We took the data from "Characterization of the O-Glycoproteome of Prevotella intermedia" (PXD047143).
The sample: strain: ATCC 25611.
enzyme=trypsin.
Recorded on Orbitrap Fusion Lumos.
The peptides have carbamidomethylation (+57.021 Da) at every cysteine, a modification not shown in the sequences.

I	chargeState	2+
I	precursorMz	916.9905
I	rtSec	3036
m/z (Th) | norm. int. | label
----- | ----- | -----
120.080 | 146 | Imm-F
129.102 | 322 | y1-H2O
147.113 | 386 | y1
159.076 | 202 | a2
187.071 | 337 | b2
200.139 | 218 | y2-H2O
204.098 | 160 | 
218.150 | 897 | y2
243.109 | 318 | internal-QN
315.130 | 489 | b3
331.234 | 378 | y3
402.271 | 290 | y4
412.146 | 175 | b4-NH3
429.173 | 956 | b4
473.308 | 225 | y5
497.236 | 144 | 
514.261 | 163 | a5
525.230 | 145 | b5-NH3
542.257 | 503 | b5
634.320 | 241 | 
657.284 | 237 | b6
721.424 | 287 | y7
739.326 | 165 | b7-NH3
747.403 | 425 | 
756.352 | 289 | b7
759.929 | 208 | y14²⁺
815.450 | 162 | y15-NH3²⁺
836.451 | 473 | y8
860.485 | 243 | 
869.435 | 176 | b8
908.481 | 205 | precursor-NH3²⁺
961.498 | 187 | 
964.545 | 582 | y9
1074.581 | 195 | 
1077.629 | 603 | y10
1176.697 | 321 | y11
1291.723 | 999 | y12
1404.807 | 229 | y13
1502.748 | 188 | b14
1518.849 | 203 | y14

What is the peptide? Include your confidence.
DAQNIDVLKDTFAAIAK
Chance of being right: 0.99

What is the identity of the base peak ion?
m/z 1291.723 is y12: the last 12 residues (DVLKDTFAAIAK), charge 1+.

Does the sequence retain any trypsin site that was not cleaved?
Yes: after K9 (1 in all).